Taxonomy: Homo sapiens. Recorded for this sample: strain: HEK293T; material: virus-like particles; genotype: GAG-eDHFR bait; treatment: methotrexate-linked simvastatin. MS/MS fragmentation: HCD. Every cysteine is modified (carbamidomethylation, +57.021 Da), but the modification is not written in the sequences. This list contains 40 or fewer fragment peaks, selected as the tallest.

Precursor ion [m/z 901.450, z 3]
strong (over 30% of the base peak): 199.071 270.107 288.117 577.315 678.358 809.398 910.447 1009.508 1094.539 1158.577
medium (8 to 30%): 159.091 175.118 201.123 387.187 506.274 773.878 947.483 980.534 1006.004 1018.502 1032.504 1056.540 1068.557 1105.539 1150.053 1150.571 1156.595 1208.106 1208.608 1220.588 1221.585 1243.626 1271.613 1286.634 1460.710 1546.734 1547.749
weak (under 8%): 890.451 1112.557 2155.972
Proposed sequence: DTAVQGNIRLSFEDFVTMTASRML
Estimated probability: 0.99
Other possibilities: none close
Modifications: none; Molecular formula: C116H188N32O38S2; Explained intensity: 80%; Bonds covered: 14 of 23; Organism: Homo sapiens; Observed mass: 2701.328 Da
Peaks accounted for: 199.07 b2-H2O, 201.12 int(LS), 270.11 b3-H2O, 288.12 b3, 387.19 b4, 506.27 y4, 577.32 y5, 678.36 y6, 773.88 b14^2, 809.40 y7, 910.45 y8, 947.48 b17^2, 1009.51 y9, 1094.54 y19^2, 1150.05 y20-NH3^2, 1156.60 y10, 1158.58 y20^2, 1208.11 y21^2, 1208.61 y21^2 isotope, 1220.59 b22^2, 1243.63 y22^2, 1271.61 y11, 1546.73 b14, 1547.75 y13